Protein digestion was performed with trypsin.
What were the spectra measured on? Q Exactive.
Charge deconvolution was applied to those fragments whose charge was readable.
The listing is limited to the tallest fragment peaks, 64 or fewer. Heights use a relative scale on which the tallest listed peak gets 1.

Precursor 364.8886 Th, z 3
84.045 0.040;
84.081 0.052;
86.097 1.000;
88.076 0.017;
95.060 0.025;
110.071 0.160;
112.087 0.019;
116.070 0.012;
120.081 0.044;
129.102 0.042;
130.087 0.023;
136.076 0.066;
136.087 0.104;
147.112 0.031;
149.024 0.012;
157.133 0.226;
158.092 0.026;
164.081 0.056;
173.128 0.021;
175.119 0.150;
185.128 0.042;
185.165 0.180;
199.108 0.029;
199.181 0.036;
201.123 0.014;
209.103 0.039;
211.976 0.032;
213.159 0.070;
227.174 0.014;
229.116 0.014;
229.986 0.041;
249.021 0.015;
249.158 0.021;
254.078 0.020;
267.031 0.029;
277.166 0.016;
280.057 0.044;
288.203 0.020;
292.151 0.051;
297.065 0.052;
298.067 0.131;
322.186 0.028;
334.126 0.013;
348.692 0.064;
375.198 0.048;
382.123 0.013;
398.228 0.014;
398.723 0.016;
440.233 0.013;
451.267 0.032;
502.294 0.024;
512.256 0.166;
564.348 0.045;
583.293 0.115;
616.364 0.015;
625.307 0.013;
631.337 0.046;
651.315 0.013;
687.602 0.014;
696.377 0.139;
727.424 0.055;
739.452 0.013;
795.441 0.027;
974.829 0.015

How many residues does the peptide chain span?
Number of residues: 10.

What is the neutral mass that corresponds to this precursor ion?
Applying (m/z − 1.00728) × 3 yields 1091.644 Da.

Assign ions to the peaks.
* 175.119 = y1 +R
* 375.198 = y3 +AE
* 512.256 = y4 +H
* 583.293 = y5 +A
* 292.151 = y5^2
* 696.377 = y6 +L
* 348.692 = y6^2
* 795.441 = y7 +V
* 398.228 = y7^2
* 185.128 = b2 +AL
* 158.092 = y1-NH3
* 157.133 = a2
* 185.165 = internal IV-CO
* 199.181 = internal LI-CO
* 209.103 = internal AH
* 213.159 = internal IV
* 227.174 = internal LI
* 322.186 = internal LAH
* 84.045 = E-H2O immonium
* 86.097 = L/I immonium
* 110.071 = H immonium
* 112.087 = R-NH3 immonium

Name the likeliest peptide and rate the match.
{"ALIVLAHAER": "99%"}

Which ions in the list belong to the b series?
b2.

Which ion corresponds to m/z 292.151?
Ion y5^2 is the peak at m/z 292.151: the last 5 residues (AHAER), charge 2+.

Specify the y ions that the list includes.
y1, y3, y4, y5, y6 and y7.